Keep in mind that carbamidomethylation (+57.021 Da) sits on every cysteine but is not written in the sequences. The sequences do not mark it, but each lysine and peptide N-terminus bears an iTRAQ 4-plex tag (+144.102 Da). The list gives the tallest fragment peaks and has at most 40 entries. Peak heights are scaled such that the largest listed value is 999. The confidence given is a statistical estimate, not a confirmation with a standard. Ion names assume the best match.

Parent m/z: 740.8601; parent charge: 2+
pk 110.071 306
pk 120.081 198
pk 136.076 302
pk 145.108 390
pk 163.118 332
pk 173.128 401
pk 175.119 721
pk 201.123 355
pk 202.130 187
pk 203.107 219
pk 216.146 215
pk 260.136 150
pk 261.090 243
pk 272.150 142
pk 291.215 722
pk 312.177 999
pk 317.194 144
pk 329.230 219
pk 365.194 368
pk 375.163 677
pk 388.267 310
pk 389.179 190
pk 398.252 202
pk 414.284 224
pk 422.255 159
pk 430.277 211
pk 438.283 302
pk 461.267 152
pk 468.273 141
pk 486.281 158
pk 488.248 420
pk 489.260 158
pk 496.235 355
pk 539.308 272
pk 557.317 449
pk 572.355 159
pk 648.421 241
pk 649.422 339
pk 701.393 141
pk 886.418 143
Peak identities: 175.119 is y1 +R, 312.177 is y2 +H, 886.418 is y7, 202.130 is b1 +G, 365.194 is b2 +Y, 496.235 is b3 +M, 110.071 is H immonium, 136.076 is Y immonium, 145.108 is tag ion
Top hit: GYMVSCLVDHR, confident
Elemental formula: C60[13C]3H101N18[15N]O18S2; Precursor error: -1.9 ppm; Share of listed intensity explained: 31%; Observed mass: 1479.706 Da; Order not fixed by the main ion series: S5-D9

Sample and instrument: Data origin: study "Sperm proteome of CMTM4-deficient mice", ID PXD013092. Taxon: Mus musculus. Conditions of this sample: material: sperm; itraq mix: Cmtm4 knockout and wild type. The proteins were cleaved with trypsin. Source instrument: Q Exactive.